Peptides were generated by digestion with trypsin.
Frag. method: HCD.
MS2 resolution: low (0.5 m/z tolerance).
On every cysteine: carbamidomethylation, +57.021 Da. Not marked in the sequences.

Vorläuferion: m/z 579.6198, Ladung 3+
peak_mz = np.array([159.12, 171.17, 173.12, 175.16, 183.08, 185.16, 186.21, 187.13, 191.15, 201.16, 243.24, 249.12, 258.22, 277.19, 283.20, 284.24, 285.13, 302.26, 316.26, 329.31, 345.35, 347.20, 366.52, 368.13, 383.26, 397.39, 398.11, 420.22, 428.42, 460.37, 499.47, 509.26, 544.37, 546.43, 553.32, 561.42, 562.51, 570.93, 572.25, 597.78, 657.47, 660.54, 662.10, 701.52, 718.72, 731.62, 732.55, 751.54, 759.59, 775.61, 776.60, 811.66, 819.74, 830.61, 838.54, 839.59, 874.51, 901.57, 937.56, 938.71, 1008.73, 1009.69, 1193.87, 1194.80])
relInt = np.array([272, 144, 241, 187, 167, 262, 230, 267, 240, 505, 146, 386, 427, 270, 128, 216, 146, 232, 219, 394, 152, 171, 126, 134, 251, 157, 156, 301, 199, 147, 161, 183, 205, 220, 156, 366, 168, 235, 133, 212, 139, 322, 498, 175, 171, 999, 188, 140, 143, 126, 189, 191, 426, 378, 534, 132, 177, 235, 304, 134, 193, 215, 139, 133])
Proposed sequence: VSDLEANAVSKDDFAR (confidence 0.99)
Mods: none; Chemical formula: C73H117N21O28; Theoretical neutral mass: 1735.8377 Da; Error: -0.1 ppm; Matched intensity: 28%; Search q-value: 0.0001; Measured neutral mass: 1735.838 Da; Residues the ladder does not order: A6-N7, K11-A15
Matched peaks:
159.12: a2
175.16: y1
187.13: b2
284.24: b3-18
302.26: b3
397.39: b4-18
544.37: b5
597.78: y11^2+
662.10: y12^2+
718.72: y13^2+
751.54: y6
819.74: y15^2+
838.54: y7
839.59: y7 13C
937.56: y8
938.71: y8 13C
1008.73: y9